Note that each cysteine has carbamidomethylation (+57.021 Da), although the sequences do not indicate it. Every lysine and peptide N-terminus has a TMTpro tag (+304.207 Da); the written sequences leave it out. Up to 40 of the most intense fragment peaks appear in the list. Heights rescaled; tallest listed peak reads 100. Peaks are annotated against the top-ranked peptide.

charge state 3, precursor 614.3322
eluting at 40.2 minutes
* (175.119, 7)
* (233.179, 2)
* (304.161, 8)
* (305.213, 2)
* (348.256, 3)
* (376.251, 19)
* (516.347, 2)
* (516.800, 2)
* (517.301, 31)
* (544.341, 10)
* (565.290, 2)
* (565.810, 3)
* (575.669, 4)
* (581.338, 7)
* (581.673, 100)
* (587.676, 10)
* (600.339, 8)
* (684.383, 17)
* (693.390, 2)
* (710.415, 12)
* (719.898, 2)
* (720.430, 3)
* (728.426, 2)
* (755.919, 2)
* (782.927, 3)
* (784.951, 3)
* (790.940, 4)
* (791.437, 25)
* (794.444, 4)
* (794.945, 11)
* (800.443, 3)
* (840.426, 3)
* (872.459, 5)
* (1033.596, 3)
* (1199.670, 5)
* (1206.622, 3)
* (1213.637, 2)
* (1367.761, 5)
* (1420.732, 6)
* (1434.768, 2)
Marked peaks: y1 at 175.119; y2 at 304.161; tag ion at 305.213; a1 at 348.256; b1 at 376.251; a3 at 516.347; y6 2+ at 517.301; b3 at 544.341; parent-H3PO4 3+ at 581.673; y8-H3PO4 2+ at 600.339; y10-H3PO4 2+ at 684.383; b5-H3PO4 at 710.415; b9-H3PO4 2+ at 720.430; b10-H3PO4 2+ at 784.951; y6 at 1033.596; y8-H3PO4 at 1199.670; y10-H3PO4 at 1367.761
Top hit: APAPS(ph)PAKEER
Match confidence: very strong, 99%
Formula: C65[13C]14H132N17[15N]4O26P
Theoretical neutral mass: 1839.9741 Da
Mass error: +0.4 ppm
Share of listed intensity explained: 69%
Organism: Homo sapiens
Residues the ladder does not order: P2-A3, P4-S5, P6-E9

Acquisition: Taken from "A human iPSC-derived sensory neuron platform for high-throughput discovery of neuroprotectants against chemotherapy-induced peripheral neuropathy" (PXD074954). The sample was obtained from Homo sapiens. Recorded for this sample: run type: fraction series; extract: Fe-NTA phosphopeptide enrichment; fraction: 4. The proteins had been digested by trypsin. Run on Orbitrap Ascend, fragmented with HCD.